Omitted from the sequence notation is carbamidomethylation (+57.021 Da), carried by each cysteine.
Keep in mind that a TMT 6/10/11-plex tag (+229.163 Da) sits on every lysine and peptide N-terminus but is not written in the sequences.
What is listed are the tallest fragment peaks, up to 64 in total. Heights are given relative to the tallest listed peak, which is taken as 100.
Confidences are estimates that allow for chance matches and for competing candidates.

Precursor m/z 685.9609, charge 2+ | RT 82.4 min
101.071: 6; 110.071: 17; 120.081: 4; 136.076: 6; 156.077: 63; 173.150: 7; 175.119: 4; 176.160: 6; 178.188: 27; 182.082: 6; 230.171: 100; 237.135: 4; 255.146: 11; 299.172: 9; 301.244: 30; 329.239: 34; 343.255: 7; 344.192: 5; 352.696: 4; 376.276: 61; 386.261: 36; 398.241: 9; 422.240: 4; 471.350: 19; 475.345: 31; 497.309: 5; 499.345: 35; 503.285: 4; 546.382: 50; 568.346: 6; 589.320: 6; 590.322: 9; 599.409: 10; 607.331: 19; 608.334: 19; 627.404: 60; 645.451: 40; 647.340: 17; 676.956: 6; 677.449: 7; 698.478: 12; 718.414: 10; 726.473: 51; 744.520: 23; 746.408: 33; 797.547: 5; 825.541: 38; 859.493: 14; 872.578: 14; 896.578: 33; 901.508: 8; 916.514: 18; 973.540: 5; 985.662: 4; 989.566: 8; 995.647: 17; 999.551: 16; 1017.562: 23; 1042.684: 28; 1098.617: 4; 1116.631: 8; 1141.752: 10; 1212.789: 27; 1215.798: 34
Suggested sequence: VGLQVVAVK
Reliability: 99%
Chemical formula: C58[13C]8H117N13[15N]2O15; Theoretical neutral mass: 1369.9063 Da; Intensity explained: 62%; Bond coverage: 8 of 8; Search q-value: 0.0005; Protein: 60 kDa heat shock protein, mitochondrial (HSPD1, P10809); Precursor neutral mass: 1369.907 Da; Order taken from the database: none
Assigned peaks: {"101.071": "imm(Q)", "230.171": "intact tag", "299.172": "int. GLQ", "301.244": "a1+", "329.239": "b1+", "376.276": "y1+", "386.261": "b2+", "398.241": "int. GLQV", "471.350": "a3+", "475.345": "y2+", "499.345": "b3+", "546.382": "y3+", "599.409": "a4+", "627.404": "b4+", "645.451": "y4+", "676.956": "precursor-H2O++", "677.449": "precursor-NH3++", "698.478": "a5+", "726.473": "b5+", "744.520": "y5+", "797.547": "a6+", "825.541": "b6+", "872.578": "y6+", "896.578": "b7+", "985.662": "y7+", "995.647": "b8+", "1042.684": "y8+"}

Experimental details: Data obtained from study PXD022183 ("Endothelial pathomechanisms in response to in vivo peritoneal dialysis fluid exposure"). Organism(s): Homo sapiens. For digestion, trypsin was used. MS instrument: Q Exactive | fragmentation: HCD.